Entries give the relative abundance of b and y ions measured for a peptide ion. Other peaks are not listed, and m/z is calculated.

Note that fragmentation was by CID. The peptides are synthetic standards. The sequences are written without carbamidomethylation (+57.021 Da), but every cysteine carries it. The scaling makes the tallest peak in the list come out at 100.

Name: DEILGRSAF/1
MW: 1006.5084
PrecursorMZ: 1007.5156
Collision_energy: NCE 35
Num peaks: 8
358.161 3 b3
537.278 1 y5
650.362 1 y6
684.367 10 b6
763.446 26 y7
771.400 5 b7
842.437 8 b8
892.489 100 y8

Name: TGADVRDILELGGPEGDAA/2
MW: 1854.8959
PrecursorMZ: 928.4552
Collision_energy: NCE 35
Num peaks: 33
345.140 2 b4
444.209 2 b5
559.236 13 y6
592.320 2 b11++
600.310 6 b6
616.257 20 y7
649.341 2 b13++
673.279 54 y8
697.867 4 b14++
706.854 2 y14++
715.337 24 b7
756.389 7 y15++
762.389 12 b15++
786.363 46 y9
790.899 5 b16++
813.902 8 y16++
828.421 30 b8
848.413 12 b17++
849.421 25 y17++
877.931 7 y18++
883.931 79 b18++
915.405 13 y10
941.505 33 b9
1028.490 17 y11
1070.548 60 b10
1141.573 25 y12
1183.632 100 b11
1240.653 24 b12
1256.600 14 y13
1297.675 16 b13
1412.702 3 y14
1511.770 3 y15
1523.770 2 b15

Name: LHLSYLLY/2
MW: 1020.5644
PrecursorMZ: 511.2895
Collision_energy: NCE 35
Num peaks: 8
182.081 43 y1
295.165 15 y2
364.234 3 b3
408.249 6 y3
420.753 19 b7++
614.330 2 b5
727.414 28 b6
840.498 100 b7

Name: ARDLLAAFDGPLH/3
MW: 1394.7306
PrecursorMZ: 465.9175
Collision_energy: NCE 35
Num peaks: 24
156.077 1 y1
228.632 2 b4++
269.161 2 y2
285.174 3 b5++
320.692 16 b6++
343.172 51 b3
356.211 70 b7++
366.214 14 y3
378.687 35 y7++
414.206 16 y8++
423.235 86 y4
429.745 86 b8++
456.257 15 b4
487.259 67 b9++
515.769 20 b10++
527.290 2 y10++
538.262 100 y5
569.341 19 b5
620.838 3 b12++
640.378 49 b6
685.330 40 y6
711.415 55 b7
756.367 9 y7
827.405 2 y8

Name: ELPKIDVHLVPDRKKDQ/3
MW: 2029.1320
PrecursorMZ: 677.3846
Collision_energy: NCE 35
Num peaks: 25
243.134 3 b2
337.701 8 y5++
443.741 20 y7++
466.764 23 b8++
468.282 5 b4
493.275 8 y8++
523.306 23 b9++
549.817 12 y9++
572.840 20 b10++
581.366 5 b5
618.346 12 y10++
621.366 8 b11++
667.881 58 y11++
696.393 20 b6
725.394 20 y12++
781.936 45 y13++
820.978 3 b14++
845.984 12 y14++
885.025 5 b15++
886.474 73 y7
894.510 100 y15++
942.539 20 b16++
985.543 15 y8
1098.627 5 y9
1144.672 3 b10

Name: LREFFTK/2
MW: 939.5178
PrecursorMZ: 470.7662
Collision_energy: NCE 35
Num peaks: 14
147.113 26 y1
248.160 27 y2
270.192 8 b2
347.190 5 b5++
395.229 11 y3
397.713 12 b6++
399.235 16 b3
414.224 9 y6++
542.297 16 y4
546.303 22 b4
671.340 13 y5
693.372 100 b5
794.420 97 b6
827.441 2 y6

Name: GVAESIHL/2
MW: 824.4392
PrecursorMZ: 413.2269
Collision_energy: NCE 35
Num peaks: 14
157.097 26 b2
228.134 9 b3
269.161 6 y2
335.182 20 y6++
347.680 2 b7++
357.177 8 b4
382.245 6 y3
384.716 2 y7++
444.209 4 b5
469.277 18 y4
557.293 3 b6
598.320 19 y5
669.357 100 y6
694.352 4 b7

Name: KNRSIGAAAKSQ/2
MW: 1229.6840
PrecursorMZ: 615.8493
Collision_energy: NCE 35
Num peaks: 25
234.108 7 y2
362.203 10 y3
364.214 3 b7++
399.246 8 b3
399.733 5 b8++
433.241 9 y4
435.251 22 b9++
486.278 4 b4
499.299 100 b10++
504.278 6 y5
542.815 64 b11++
551.802 36 y11++
575.315 3 y6
599.362 22 b5
632.336 6 y7
656.384 4 b6
727.421 13 b7
745.420 3 y8
798.458 24 b8
832.452 5 y9
869.495 50 b9
988.553 2 y10
997.590 20 b10
1084.622 3 b11
1102.596 2 y11

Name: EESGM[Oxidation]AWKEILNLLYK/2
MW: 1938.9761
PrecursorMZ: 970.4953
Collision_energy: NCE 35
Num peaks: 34
310.176 19 y2
403.146 5 b4
423.260 17 y3
468.200 5 b8++
532.721 12 b9++
536.344 12 y4
567.350 5 y9++
589.263 2 b10++
621.218 5 b6
650.387 26 y5
695.908 5 y11++
702.827 19 b12++
759.369 21 b13++
763.471 21 y6
769.426 10 y12++
797.937 14 y13++
807.298 21 b7
815.911 5 b14++
841.453 100 y14++
876.555 21 y7
897.443 17 b15++
905.974 12 y15++
935.393 12 b8
1005.598 40 y8
1064.435 10 b9
1133.693 52 y9
1177.519 12 b10
1290.604 12 b11
1319.772 36 y10
1390.809 19 y11
1404.646 10 b12
1517.730 10 b13
1630.815 21 b14
1793.878 5 b15

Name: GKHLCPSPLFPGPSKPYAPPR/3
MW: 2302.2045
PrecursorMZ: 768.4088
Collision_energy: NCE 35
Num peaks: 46
302.166 3 y5++
323.183 1 b3
350.692 1 y6++
369.224 8 y3
414.740 2 y7++
436.267 13 b4
439.221 2 b8++
440.262 3 y4
458.256 2 y8++
495.763 2 b9++
506.782 9 y9++
535.293 5 y10++
569.297 14 b10++
583.819 100 y11++
596.297 25 b5
603.325 5 y5
617.824 5 b11++
646.334 8 b12++
657.354 17 y12++
693.350 3 b6
694.861 7 b13++
700.378 56 y6
713.896 2 y13++
738.377 7 b14++
762.422 9 y14++
780.382 2 b7
802.424 8 b15++
805.938 5 y15++
828.473 5 y7
850.951 1 b16++
854.464 100 y16++
877.435 2 b8
915.505 5 y8
932.482 2 b17++
934.480 72 y17++
968.001 5 b18++
990.519 30 b9
1012.557 10 y9
1016.527 1 b19++
1059.551 20 y19++
1065.054 2 b20++
1069.579 7 y10
1137.587 41 b10
1166.632 37 y11
1291.662 3 b12
1313.700 2 y12

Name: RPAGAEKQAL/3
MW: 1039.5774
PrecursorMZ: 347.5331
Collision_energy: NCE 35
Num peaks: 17
132.102 10 y1
203.139 3 y2
227.132 9 b5++
254.161 7 b2
291.653 8 b6++
294.671 3 y5++
325.198 2 b3
330.190 14 y6++
331.198 2 y3
355.701 1 b7++
382.220 5 b4
394.219 9 y8++
419.730 8 b8++
453.257 5 b5
455.249 100 b9++
459.293 6 y4
588.335 7 y5

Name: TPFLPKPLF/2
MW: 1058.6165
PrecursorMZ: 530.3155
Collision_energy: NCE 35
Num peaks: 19
166.086 6 y1
199.108 4 b2
252.663 1 y4++
279.170 2 y2
301.189 3 y5++
346.176 17 b3
376.223 13 y3
391.234 2 b7++
431.265 14 y7++
447.776 29 b8++
459.260 30 b4
479.792 21 y8++
504.318 5 y4
601.371 100 y5
684.408 3 b6
714.455 17 y6
781.461 3 b7
861.523 25 y7
894.545 20 b8

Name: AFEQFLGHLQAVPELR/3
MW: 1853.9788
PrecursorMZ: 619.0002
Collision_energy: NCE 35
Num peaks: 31
219.113 12 b2
257.653 13 y4++
288.203 4 y2
307.187 3 y5++
348.155 7 b3
417.246 2 y3
463.277 3 y8++
465.727 3 b8++
476.214 6 b4
514.298 92 y4
522.269 3 b9++
531.806 19 y9++
560.317 78 y10++
586.298 34 b10++
613.367 13 y5
623.282 1 b5
671.351 56 b12++
684.404 28 y6
690.393 50 y12++
719.878 7 b13++
736.366 21 b6
754.423 58 y13++
784.399 2 b14++
793.388 4 b7
812.462 7 y7
818.944 100 y14++
925.547 1 y8
930.447 4 b8
1043.531 3 b9
1242.627 4 b11
1341.695 3 b12

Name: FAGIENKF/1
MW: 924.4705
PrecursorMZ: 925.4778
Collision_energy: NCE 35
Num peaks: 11
276.134 4 b3
294.181 4 y2
389.218 8 b4
408.224 27 y3
518.261 33 b5
537.267 16 y4
632.304 32 b6
650.351 7 y5
707.372 39 y6
760.399 100 b7
778.409 22 y7